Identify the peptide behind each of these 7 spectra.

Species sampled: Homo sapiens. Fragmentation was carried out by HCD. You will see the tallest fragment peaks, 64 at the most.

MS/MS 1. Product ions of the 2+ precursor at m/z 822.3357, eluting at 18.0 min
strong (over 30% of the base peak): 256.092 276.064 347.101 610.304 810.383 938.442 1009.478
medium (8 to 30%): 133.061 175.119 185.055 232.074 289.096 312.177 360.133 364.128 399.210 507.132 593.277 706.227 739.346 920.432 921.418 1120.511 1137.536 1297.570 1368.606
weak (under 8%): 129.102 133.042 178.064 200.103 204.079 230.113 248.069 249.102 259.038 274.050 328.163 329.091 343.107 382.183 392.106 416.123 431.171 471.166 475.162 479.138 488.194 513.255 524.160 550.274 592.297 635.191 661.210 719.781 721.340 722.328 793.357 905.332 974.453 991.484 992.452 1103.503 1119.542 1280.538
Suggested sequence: DC(cam)AC(cam)QAQAEPNSHR (0.99)
Explained intensity: 82%; Protein: Integrin beta-3 (ITGB3, P05106); Residues the ladder does not order: D1-C2
Peak identities: 175.119: y1+ | 312.177: y2+ | 399.210: y3+ | 513.255: y4+ | 610.304: y5+ | 739.346: y6+ | 810.383: y7+ | 938.442: y8+ | 1009.478: y9+ | 1137.536: y10+ | 1297.570: y11+ | 1368.606: y12+ | 276.064: b2+ | 347.101: b3+ | 507.132: b4+ | 635.191: b5+ | 706.227: b6+ | 382.183: y3-NH3+ | 592.297: y5-H2O+ | 593.277: y5-NH3+ | 721.340: y6-H2O+ | 793.357: y7-NH3+ | 920.432: y8-H2O+ | 921.418: y8-NH3+ | 992.452: y9-NH3+ | 1120.511: y10-NH3+ | 1280.538: y11-NH3+ | 329.091: b3-H2O+ | 248.069: a2+ | 479.138: a4+ | 200.103: internal QA | 204.079: internal C(cam)A-CO | 232.074: internal C(cam)A | 289.096: internal C(cam)Q | 328.163: internal QAQ | 360.133: internal AC(cam)Q | 392.106: internal C(cam)AC(cam) | 431.171: internal AC(cam)QA | 488.194: internal C(cam)QAQ | 133.042: imm C(cam)

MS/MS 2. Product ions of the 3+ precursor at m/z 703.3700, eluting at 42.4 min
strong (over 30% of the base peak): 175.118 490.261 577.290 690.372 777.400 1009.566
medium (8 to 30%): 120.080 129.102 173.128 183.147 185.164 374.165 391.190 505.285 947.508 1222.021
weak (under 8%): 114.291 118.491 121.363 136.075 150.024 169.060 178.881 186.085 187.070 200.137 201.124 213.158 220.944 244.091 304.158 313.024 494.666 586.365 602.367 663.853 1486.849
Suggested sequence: KNIFVNGTTGEGLSLSVSER (0.90)
Explained intensity: 70%; Protein: N-acetylneuraminate lyase (NPL, Q9BXD5); Residues the ladder does not order: K1-V5, N6-E11, G12-L13
Peak identities: 175.118: y1+ | 304.158: y2+ | 391.190: y3+ | 490.261: y4+ | 577.290: y5+ | 690.372: y6+ | 777.400: y7+ | 947.508: y9+ | 602.367: b5+ | 374.165: y3-NH3+ | 169.060: internal GE-H2O | 173.128: internal LS-CO | 187.070: internal GE | 201.124: internal LS | 244.091: internal GEG | 120.080: imm F

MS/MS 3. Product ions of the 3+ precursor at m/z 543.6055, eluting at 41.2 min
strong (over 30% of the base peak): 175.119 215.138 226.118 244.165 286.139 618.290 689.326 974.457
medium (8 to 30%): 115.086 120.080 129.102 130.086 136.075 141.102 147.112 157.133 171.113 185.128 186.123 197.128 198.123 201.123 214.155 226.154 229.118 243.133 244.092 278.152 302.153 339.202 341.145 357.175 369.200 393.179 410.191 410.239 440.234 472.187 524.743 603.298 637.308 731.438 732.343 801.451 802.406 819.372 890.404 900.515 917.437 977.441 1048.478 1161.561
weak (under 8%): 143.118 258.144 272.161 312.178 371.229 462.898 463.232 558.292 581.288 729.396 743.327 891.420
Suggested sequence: LEPQIASASEYAHRG (0.99)
Explained intensity: 30%; Protein: Perilipin-3 (PLIN3, O60664); Residues the ladder does not order: L1-E2, P3-Q4, H13-G15
Peak identities: 369.200: y3+ | 440.234: y4+ | 603.298: y5+ | 302.153: y5++ | 732.343: y6+ | 819.372: y7+ | 410.191: y7++ | 890.404: y8+ | 977.441: y9+ | 1048.478: y10+ | 524.743: y10++ | 1161.561: y11+ | 581.288: y11++ | 462.898: y13+++ | 243.133: b2+ | 215.138: a2+ | 272.161: internal IAS | 339.202: internal PQI | 410.239: internal PQIA | 136.075: imm Y | 463.232: y13+++ isotope

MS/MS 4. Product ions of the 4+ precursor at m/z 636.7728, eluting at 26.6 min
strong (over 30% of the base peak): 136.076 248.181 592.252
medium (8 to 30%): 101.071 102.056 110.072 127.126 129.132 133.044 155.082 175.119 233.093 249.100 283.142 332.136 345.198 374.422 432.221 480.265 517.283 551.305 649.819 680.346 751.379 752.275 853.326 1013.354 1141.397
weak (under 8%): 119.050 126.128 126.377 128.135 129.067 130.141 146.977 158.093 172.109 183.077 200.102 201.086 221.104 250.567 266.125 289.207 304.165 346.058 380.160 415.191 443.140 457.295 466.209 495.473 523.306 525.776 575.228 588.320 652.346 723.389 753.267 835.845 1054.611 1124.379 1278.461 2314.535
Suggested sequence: ASKYSAEAQAMQHQC(cam)TC(cam)C(cam)QER (0.90)
Explained intensity: 37%; Protein: Mucin-5B (MUC5B, Q9HC84); Residues the ladder does not order: A1-Q12
Peak identities: 175.119: y1+ | 304.165: y2+ | 432.221: y3+ | 592.252: y4+ | 752.275: y5+ | 853.326: y6+ | 1013.354: y7+ | 1141.397: y8+ | 1278.461: y9+ | 158.093: y1-NH3+ | 415.191: y3-NH3+ | 575.228: y4-NH3+ | 1124.379: y8-NH3+ | 101.071: imm Q | 110.072: imm H | 133.044: imm C(cam) | 136.076: imm Y

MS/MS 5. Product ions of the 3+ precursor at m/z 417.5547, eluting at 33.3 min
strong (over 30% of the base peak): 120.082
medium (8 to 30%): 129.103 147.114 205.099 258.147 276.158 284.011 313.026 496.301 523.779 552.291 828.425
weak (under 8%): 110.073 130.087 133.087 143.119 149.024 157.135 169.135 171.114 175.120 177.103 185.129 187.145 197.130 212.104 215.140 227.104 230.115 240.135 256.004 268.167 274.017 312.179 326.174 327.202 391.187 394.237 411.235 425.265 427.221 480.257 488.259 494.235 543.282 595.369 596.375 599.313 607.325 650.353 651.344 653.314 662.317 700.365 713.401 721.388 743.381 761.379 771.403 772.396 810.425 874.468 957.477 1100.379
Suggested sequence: FGATLVRDDEK (0.99)
Explained intensity: 57%; Protein: Melanoregulin (MREG, Q8N565); Residues the ladder does not order: R7-D8
Peak identities: 147.114: y1+ | 276.158: y2+ | 391.187: y3+ | 662.317: y5+ | 761.379: y6+ | 874.468: y7+ | 488.259: y8++ | 523.779: y9++ | 552.291: y10++ | 205.099: b2+ | 129.103: y1-H2O+ | 130.087: y1-NH3+ | 258.147: y2-H2O+ | 743.381: y6-H2O+ | 543.282: y10-H2O++ | 957.477: b9-H2O+ | 177.103: a2+ | 187.145: internal TL-CO | 197.130: internal TL-H2O | 212.104: internal GAT-H2O | 215.140: internal TL | 230.115: internal GAT | 120.082: imm F

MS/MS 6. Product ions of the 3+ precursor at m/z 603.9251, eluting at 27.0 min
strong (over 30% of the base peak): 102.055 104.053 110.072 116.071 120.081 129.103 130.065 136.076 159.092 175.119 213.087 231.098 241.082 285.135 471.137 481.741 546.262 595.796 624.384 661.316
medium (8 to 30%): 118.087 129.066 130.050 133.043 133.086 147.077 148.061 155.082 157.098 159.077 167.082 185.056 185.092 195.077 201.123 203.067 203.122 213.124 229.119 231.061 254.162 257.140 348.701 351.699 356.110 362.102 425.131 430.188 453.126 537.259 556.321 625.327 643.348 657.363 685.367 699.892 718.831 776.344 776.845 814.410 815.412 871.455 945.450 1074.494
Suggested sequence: EEDDMVEMEEERLR (0.99)
Explained intensity: 41%; Protein: Nucleobindin-2 (NUCB2, P80303); Residues the ladder does not order: M8-E9, E10-L13
Peak identities: 175.119: y1+ | 351.699: y5++ | 481.741: y7++ | 546.262: y8++ | 595.796: y9++ | 661.316: y10++ | 718.831: y11++ | 776.344: y12++ | 556.321: y4-NH3+ | 685.367: y5-NH3+ | 814.410: y6-NH3+ | 945.450: y7-NH3+ | 1074.494: y8-NH3+ | 537.259: y8-H2O++ | 241.082: b2-H2O+ | 356.110: b3-H2O+ | 471.137: b4-H2O+ | 102.055: a1+ | 231.098: a2+ | 362.102: internal DDM | 104.053: imm M | 776.845: y12++ isotope

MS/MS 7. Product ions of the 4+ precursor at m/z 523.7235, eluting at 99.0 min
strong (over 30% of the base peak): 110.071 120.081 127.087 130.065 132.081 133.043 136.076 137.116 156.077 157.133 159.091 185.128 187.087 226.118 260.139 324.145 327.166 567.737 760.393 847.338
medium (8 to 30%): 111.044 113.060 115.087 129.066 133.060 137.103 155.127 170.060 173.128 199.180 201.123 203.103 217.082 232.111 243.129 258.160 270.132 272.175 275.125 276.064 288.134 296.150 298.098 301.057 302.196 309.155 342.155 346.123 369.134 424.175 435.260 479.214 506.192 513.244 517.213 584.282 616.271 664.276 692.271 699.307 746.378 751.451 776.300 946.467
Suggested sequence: PQTWADC(cam)VTWAC(cam)HHWH (0.99)
Explained intensity: 43%; Protein: Ubiquitin-like modifier-activating enzyme 1 (UBA1, P22314); Residues the ladder does not order: P1-Q2, C7-V8
Peak identities: 156.077: y1+ | 342.155: y2+ | 479.214: y3+ | 616.271: y4+ | 776.300: y5+ | 847.338: y6+ | 424.175: y6++ | 517.213: y7++ | 567.737: y8++ | 226.118: b2+ | 327.166: b3+ | 513.244: b4+ | 584.282: b5+ | 699.307: b6+ | 324.145: y2-H2O+ | 309.155: b3-H2O+ | 369.134: internal AC(cam)H | 506.192: internal AC(cam)HH | 110.071: imm H | 133.043: imm C(cam) | 159.091: imm W